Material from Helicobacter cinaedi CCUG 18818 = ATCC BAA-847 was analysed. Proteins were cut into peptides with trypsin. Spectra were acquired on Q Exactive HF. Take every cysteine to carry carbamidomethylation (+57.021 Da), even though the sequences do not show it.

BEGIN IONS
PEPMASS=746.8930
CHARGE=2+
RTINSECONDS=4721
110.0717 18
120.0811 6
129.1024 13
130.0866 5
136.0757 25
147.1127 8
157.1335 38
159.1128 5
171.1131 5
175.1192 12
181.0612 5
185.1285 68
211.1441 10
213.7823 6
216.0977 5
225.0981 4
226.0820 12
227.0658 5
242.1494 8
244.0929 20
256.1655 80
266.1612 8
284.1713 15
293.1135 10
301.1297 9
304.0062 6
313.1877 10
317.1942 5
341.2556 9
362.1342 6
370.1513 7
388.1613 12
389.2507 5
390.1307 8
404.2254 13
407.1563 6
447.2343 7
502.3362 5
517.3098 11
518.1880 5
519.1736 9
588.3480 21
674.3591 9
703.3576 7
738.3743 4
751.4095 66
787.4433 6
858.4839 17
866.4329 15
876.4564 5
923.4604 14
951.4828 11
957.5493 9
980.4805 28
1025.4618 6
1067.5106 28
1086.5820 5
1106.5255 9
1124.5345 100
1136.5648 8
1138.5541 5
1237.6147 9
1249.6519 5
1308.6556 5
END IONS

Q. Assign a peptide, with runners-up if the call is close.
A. IAAIGSGGN[Deamidated]YALSAAR - high, 99%

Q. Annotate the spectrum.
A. 136.0757 [imm Y] | 157.1335 [a2+] | 171.1131 [internal IG] | 175.1192 [y1+] | 185.1285 [b2+] | 242.1494 [internal AIG] | 256.1655 [b3+] | 313.1877 [internal AAIG] | 317.1942 [y3+] | 404.2254 [y4+] | 407.1563 [internal GN[Deamidated]YA] | 517.3098 [y5+] | 588.3480 [y6+] | 738.3743 [p-NH3++] | 751.4095 [y7+] | 866.4329 [y8+] | 923.4604 [y9+] | 980.4805 [y10+] | 1067.5106 [y11+] | 1106.5255 [y12-H2O+] | 1124.5345 [y12+] | 1237.6147 [y13+] | 1308.6556 [y14+]

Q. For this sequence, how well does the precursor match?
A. The calculated m/z equals 746.8914; accordingly, the error equals +2.2 ppm.

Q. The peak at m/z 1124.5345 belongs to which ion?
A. The peak at m/z 1124.5345 is the ion y12+, which here means the last 12 residues (GSGGNYALSAAR), charge 1+.